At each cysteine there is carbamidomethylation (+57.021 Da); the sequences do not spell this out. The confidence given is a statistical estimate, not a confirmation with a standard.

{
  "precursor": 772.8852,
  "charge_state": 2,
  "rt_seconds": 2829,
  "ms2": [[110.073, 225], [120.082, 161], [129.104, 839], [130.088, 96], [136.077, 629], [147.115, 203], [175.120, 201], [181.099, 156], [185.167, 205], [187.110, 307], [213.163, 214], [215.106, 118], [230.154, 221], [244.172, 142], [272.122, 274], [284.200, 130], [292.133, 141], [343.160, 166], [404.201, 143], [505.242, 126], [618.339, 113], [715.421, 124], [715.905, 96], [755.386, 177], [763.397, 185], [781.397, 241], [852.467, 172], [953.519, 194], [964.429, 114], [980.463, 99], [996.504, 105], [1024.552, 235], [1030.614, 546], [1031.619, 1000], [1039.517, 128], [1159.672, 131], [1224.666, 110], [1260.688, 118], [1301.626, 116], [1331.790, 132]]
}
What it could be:
* DVGAYSK[+43.0058]YLTCPK, probability 90%
Modified residues: carbamylation on K7 | Calculated monoisotopic mass: 1543.7341 Da | Precursor error: +14.1 ppm | Intensity explained: 44% | Residues whose order the peaks leave open: D1-V2, S6-K7
Interpreted peaks: 147.115 is y1; 244.172 is y2; 404.201 is y3; 505.242 is y4; 618.339 is y5; 781.397 is y6; 1039.517 is y8; 215.106 is b2; 272.122 is b3; 343.160 is b4; 129.104 is y1-H2O; 130.088 is y1-NH3; 763.397 is y6-H2O; 187.110 is a2; 292.133 is internal GAY; 136.077 is imm(Y)

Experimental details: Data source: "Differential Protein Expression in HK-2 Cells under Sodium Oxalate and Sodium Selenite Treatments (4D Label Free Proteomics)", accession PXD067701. The sample is from Homo sapiens. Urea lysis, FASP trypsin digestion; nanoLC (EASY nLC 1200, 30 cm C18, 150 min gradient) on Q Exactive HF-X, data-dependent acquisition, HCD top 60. The sample: strain: HK-2; material: cells. The digest was prepared with trypsin. The data were collected using HCD fragmentation.